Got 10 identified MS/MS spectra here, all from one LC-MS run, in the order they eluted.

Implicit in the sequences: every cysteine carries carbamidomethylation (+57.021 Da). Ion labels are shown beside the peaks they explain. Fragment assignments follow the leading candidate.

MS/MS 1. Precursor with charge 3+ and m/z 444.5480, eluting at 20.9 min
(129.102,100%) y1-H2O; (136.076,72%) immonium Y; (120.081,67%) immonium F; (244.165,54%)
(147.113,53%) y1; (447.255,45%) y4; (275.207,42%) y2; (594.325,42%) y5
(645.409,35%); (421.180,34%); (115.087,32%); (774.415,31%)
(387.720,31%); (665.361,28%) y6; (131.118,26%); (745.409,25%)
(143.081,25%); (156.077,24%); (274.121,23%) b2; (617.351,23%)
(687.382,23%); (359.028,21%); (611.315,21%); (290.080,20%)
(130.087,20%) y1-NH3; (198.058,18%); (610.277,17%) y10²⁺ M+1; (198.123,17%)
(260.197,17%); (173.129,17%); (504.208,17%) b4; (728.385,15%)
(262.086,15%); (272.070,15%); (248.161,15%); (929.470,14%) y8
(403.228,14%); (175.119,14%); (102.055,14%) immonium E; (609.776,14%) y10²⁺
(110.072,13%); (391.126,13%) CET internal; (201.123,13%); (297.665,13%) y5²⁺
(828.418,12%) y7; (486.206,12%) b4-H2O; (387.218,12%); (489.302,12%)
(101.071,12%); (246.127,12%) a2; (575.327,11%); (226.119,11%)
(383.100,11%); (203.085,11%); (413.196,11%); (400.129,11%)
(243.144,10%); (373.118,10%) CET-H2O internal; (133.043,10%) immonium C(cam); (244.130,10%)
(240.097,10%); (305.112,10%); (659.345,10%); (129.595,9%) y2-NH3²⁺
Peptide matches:
- LCETYAFGDKK | 99%

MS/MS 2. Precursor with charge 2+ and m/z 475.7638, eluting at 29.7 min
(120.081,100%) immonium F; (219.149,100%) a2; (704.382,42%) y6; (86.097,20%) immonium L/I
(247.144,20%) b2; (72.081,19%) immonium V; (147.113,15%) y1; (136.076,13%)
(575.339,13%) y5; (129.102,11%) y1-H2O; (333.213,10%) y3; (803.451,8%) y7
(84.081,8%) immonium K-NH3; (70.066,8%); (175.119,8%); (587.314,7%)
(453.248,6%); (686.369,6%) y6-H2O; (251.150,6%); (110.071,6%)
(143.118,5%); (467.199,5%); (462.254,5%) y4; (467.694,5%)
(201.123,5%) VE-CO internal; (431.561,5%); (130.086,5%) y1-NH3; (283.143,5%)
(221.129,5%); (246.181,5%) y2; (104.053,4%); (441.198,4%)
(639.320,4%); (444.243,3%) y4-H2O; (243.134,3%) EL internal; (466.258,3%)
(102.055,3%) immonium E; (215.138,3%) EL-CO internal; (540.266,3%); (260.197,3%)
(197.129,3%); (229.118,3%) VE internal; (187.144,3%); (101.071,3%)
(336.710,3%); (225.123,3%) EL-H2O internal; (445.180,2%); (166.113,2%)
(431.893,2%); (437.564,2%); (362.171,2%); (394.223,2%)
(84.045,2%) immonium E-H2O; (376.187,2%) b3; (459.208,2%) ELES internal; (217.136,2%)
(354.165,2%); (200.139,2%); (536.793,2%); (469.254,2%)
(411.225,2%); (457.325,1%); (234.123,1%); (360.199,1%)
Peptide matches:
- FVELESVK | 99%

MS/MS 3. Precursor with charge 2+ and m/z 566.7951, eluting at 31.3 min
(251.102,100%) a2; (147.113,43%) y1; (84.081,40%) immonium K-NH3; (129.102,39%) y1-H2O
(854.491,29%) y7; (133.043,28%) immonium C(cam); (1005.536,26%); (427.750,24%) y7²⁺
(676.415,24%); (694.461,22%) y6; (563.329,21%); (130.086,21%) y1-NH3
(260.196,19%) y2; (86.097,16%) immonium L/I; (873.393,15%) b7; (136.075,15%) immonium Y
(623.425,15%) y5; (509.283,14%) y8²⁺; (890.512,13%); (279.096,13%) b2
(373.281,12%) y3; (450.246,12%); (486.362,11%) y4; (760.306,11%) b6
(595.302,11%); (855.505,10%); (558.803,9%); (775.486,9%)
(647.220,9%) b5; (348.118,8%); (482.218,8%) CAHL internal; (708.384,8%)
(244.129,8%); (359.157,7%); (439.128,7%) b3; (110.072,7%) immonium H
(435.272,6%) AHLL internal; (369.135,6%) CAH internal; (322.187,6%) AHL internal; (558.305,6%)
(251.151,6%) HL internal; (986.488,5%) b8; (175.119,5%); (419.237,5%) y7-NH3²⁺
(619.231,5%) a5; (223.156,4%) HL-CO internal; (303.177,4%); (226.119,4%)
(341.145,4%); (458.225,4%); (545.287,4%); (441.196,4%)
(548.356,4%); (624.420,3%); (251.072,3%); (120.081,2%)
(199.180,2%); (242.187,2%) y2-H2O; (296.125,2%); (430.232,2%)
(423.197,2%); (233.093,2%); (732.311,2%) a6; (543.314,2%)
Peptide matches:
- DYCAHLLLK | 99%
Looks chimeric with: KDDVILFAGR, 2+, precursor 567.32. Ions: y1 175.119, b2 244.129, y3 303.177, b3 359.157, y4 450.246, b4 458.225, y5 563.329, y6 676.415, y7 775.486, y8 890.512, y9 1005.536

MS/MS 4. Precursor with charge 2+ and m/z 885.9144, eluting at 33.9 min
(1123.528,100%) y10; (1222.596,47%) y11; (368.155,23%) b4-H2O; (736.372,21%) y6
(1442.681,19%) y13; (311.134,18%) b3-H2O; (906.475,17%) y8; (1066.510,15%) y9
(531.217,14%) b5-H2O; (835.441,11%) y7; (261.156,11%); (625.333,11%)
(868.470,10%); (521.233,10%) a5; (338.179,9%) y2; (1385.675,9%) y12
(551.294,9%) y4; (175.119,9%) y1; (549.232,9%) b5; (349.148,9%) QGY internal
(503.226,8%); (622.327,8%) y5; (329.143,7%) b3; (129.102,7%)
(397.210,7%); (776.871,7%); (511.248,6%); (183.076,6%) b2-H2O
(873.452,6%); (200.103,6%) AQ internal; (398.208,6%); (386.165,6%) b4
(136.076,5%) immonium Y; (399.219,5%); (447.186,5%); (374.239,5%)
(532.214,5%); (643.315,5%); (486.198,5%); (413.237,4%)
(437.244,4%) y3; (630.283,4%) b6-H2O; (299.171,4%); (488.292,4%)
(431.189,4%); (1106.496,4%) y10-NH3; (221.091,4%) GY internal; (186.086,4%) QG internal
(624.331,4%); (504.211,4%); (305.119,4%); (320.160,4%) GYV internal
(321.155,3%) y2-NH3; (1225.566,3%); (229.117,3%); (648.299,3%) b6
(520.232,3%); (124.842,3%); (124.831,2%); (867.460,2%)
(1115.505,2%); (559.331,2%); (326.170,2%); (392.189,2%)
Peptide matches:
- EAQGYVGCAVNANVYR | 99%

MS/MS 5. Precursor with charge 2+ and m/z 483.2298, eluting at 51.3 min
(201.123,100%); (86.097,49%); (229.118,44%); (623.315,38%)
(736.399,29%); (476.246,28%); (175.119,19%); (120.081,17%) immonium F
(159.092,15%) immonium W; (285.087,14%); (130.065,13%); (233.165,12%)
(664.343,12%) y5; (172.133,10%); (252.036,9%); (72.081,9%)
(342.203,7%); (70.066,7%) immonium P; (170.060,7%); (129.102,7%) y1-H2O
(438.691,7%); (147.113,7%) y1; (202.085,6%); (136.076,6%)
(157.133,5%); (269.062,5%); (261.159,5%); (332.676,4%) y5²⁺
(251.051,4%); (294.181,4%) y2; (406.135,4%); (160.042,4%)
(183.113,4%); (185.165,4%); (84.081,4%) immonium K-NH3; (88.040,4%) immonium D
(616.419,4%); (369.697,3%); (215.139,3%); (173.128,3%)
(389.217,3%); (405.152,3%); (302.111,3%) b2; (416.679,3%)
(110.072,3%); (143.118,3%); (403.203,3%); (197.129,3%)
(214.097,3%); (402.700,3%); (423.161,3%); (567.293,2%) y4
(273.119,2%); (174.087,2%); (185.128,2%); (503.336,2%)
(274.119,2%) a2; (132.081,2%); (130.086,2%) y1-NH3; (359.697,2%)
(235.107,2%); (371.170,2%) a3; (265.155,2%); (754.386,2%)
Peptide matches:
- WDPSWFK | 90%

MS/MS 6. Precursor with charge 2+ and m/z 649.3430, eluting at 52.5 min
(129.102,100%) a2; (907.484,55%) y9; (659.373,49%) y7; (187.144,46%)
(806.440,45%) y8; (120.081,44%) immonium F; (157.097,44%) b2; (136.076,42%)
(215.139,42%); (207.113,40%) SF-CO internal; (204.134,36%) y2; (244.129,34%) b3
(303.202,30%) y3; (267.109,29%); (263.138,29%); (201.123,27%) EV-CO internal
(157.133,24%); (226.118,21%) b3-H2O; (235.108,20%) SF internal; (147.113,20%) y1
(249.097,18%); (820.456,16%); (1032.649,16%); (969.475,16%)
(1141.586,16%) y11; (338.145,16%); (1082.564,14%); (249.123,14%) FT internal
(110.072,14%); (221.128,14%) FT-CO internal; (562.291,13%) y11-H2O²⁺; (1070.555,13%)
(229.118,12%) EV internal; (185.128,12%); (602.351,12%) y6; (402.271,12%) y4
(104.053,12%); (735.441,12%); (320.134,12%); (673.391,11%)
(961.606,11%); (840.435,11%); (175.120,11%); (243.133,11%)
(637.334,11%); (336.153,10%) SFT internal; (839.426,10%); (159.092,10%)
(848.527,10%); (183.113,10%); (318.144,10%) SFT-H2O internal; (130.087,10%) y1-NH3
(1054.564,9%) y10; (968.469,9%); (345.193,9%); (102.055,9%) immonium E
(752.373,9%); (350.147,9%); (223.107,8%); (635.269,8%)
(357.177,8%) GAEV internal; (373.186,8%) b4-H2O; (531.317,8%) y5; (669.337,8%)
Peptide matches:
- GVSFTFGAEVVGK | 99%

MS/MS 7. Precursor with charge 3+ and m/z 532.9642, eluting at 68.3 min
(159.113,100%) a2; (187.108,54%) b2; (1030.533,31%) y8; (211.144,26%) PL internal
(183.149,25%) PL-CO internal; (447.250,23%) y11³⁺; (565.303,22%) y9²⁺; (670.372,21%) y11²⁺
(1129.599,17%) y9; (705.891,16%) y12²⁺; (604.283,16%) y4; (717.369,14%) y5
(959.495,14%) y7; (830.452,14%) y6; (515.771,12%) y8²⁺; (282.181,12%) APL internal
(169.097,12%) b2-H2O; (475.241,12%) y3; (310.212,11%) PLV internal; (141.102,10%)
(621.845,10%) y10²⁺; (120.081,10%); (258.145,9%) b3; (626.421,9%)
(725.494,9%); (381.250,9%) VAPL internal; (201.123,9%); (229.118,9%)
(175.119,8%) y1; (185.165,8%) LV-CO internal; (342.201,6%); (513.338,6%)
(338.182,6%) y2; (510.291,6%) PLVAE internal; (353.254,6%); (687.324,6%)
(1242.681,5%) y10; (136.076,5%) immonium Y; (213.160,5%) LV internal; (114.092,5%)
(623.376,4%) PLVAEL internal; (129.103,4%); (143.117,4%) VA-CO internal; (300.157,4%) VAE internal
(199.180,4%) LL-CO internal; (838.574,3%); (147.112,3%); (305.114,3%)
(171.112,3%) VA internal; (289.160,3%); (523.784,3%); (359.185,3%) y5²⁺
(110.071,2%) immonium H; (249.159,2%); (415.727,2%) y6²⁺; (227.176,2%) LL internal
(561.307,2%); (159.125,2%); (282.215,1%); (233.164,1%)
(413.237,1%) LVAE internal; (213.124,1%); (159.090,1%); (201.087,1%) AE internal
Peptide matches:
- SVAPLVAELLEHYR | 99%

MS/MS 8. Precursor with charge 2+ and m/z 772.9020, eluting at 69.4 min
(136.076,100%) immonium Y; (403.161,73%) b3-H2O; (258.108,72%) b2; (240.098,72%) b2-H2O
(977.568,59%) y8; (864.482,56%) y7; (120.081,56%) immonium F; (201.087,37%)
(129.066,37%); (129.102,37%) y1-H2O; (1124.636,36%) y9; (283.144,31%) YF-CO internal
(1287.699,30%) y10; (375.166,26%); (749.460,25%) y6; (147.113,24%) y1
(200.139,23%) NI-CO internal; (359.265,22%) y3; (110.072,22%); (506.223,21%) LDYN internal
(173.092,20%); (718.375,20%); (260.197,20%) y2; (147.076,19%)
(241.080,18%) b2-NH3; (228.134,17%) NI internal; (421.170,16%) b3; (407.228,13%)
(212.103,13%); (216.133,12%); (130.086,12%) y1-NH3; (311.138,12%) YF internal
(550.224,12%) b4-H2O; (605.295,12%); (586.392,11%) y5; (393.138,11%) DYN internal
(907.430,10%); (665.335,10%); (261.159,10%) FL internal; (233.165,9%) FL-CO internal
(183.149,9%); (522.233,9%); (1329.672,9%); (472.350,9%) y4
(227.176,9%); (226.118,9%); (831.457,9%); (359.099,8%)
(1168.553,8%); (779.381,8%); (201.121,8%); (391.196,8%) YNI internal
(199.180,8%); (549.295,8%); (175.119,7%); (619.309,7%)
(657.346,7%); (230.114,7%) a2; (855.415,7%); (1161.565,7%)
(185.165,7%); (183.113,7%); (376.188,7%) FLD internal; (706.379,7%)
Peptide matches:
- EQYFLDYNIVLK | 99%

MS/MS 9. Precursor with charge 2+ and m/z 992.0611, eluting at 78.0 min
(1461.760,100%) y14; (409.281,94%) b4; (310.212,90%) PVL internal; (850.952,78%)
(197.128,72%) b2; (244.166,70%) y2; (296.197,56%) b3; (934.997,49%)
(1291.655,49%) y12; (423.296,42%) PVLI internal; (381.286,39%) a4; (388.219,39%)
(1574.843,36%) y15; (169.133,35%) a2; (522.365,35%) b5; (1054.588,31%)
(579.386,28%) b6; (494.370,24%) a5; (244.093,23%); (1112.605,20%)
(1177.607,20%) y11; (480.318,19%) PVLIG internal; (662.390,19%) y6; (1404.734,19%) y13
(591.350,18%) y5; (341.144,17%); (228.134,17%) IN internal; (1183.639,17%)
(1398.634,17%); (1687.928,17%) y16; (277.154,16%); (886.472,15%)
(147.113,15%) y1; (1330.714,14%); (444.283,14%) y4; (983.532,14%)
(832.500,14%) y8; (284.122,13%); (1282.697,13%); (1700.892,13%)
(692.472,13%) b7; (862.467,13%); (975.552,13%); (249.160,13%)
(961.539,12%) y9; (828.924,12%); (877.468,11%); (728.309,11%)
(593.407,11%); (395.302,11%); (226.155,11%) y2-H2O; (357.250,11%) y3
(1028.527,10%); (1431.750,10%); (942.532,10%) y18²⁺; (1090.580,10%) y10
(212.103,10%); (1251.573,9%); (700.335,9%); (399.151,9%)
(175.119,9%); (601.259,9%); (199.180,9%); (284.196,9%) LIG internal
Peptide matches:
- VPVLIGINSEEGLAFSLPK | 99%

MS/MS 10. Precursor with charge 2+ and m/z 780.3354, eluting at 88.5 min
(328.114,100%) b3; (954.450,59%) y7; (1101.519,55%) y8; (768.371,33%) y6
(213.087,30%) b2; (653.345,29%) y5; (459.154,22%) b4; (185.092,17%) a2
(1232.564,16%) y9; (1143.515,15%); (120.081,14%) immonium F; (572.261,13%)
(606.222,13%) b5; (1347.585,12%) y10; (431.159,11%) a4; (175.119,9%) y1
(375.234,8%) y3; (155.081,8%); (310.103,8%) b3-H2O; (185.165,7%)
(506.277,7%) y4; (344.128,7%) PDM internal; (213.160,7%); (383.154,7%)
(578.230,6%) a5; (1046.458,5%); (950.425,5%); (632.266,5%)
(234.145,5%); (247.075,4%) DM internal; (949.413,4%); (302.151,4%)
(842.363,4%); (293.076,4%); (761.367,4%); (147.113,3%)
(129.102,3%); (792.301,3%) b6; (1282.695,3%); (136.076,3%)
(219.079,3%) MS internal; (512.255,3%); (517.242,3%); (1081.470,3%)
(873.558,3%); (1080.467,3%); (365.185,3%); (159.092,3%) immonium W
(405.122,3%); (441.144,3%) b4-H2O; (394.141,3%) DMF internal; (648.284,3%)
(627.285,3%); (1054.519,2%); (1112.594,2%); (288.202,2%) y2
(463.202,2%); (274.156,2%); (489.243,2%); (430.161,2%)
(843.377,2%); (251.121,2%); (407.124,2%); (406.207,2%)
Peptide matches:
- DPDMFWDFMSLR | 99%

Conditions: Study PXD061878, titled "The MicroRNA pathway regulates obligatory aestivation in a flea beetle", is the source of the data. Taxon: Psylliodes chrysocephalus. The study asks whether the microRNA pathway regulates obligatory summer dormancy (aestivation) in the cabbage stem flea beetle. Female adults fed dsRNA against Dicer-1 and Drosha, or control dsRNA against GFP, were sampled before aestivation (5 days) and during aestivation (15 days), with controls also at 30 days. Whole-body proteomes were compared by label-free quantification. Sample conditions: material: whole body, adult females (pool of 4). Peptides were generated by digestion with trypsin. Note that the data were acquired on Q Exactive with HCD fragmentation.